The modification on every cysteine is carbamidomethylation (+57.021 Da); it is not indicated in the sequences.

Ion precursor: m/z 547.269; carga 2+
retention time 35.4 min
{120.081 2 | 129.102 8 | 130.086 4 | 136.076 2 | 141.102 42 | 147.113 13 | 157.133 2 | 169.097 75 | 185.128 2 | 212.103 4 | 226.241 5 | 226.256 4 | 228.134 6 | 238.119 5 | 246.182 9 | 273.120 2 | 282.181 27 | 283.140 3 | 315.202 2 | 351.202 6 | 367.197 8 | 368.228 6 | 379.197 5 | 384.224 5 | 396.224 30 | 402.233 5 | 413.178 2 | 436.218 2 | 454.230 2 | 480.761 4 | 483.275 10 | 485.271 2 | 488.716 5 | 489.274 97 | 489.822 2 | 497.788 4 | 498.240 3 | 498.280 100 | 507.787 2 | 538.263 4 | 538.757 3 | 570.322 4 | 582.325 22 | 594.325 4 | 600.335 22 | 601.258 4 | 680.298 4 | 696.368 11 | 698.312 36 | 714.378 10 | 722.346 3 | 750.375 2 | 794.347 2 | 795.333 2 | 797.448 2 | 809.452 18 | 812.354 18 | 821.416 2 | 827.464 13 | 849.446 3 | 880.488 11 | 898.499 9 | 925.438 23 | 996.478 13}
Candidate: PALNPTSS(+79.97)VK (90%) or PALNPTS(+79.97)SVK (5%)
Modified residues: phosphorylation on S8 | Chemical formula: C44H77N12O18P | Calculated mass: 1092.5216 Da | Explained intensity: 67% | Bond coverage: 9 of 9 | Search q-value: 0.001 | Measured neutral mass: 1092.523 Da
Explained peaks for the leading candidate: 129.102 y1-H2O, 130.086 y1-NH3, 141.102 a2, 147.113 y1, 157.133 internal-AL-CO, 169.097 b2, 185.128 internal-AL, 212.103 internal-NP, 228.134 internal-LN, 246.182 y2, 282.181 b3, 315.202 y3-H3PO4, 368.228 a4, 379.197 b4-NH3, 396.224 b4, 402.233 y4-H3PO4, 413.178 y3, 498.280 parent-H3PO4^2+, 538.263 parent-H2O^2+, 538.757 parent-NH3^2+, 594.325 b6, 600.335 y6-H3PO4, 601.258 y5, 680.298 y6-H2O, 698.312 y6, 714.378 y7-H3PO4, 750.375 b8-H3PO4, 794.347 y7-H2O, 795.333 y7-NH3, 812.354 y7, 827.464 y8-H3PO4, 849.446 b9-H3PO4, 898.499 y9-H3PO4, 925.438 y8, 996.478 y9

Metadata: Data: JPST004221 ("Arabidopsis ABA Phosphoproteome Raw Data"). Taxon: Arabidopsis thaliana. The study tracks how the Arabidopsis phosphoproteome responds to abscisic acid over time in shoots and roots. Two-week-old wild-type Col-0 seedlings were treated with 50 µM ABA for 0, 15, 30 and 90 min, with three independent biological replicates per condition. Sample details: strain: Col-0; genotype: wild type; material: root; treatment: abscisic acid (ABA); dose: 50 µM; time: 0 min; extract: phosphopeptide enrichment (HAMMOC). The digesting enzyme was trypsin. These are HCD spectra acquired on Q Exactive.